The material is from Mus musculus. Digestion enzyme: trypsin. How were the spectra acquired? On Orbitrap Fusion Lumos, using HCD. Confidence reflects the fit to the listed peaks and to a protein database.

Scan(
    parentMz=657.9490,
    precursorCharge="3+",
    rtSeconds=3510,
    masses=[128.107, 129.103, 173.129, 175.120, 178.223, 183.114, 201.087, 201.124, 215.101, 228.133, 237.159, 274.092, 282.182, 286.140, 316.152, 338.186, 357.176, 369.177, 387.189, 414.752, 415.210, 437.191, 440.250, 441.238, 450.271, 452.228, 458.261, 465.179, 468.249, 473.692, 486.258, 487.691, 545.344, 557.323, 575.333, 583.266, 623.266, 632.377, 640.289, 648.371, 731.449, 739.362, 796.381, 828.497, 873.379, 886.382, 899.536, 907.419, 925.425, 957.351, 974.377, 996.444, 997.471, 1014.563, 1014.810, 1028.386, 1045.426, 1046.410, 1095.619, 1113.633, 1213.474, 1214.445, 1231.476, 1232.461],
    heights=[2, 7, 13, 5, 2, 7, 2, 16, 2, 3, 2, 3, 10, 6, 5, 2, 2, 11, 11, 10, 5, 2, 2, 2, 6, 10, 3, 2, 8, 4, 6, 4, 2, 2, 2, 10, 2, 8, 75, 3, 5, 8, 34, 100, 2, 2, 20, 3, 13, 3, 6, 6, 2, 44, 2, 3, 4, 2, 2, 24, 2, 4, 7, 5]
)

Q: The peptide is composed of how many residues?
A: Number of residues: 18.

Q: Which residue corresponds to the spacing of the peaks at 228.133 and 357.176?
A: Gap 129.043: glutamate (E), residue mass 129.043.

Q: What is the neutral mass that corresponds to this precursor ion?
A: 1970.825 Da, the result of (m/z minus 1.00728) times 3.

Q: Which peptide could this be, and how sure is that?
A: LNECLEGNCAEGVGMNYR
Confidence: probable

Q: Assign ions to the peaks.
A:
y(1)	175.120
b(2)	228.133
EGV internal	286.140
y(2)	338.186
b(3)	357.176
y(3)	452.228
y(4)	583.266
y(5)-NH3	623.266
y(5)	640.289
y(6)	739.362
y(7)	796.381
b(8)	873.379
y(8)-H2O	907.419
y(8)	925.425
y(9)	996.444